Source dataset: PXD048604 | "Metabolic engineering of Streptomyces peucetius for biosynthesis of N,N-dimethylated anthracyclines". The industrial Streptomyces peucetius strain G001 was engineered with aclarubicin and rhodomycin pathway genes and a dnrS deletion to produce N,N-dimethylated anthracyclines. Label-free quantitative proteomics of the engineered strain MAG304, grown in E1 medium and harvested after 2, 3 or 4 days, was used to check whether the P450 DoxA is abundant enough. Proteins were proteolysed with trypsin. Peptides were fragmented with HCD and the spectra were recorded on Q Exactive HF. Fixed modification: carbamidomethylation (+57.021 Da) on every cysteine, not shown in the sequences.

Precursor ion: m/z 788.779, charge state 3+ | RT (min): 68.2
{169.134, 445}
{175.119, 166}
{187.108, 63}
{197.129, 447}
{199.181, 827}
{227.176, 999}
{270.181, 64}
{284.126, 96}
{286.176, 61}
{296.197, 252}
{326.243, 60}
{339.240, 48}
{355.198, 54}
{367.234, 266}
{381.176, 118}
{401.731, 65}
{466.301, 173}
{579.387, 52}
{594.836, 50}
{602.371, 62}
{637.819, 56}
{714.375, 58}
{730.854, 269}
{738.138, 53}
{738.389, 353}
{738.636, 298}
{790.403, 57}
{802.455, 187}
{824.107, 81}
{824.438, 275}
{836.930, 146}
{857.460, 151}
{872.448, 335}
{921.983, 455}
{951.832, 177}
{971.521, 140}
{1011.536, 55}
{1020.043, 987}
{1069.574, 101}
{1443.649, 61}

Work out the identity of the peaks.
y1 at 175.119; y5 at 602.371; y7 at 802.455; y7²⁺ at 401.731; y11²⁺ at 637.819; y13²⁺ at 730.854; y15²⁺ at 836.930; y16²⁺ at 872.448; y17²⁺ at 921.983; y18²⁺ at 971.521; y19²⁺ at 1020.043; y20²⁺ at 1069.574; b2 at 227.176; b3 at 326.243; y19-NH3²⁺ at 1011.536; a2 at 199.181; internal VP-CO at 169.134; internal VP at 197.129; internal VVA at 270.181; internal VPV at 296.197; internal PVVA at 367.234; internal PVVAV at 466.301; internal PVVAVL at 579.387

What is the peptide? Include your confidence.
LLVPVVAVLGEVEEDAETGLRR 99%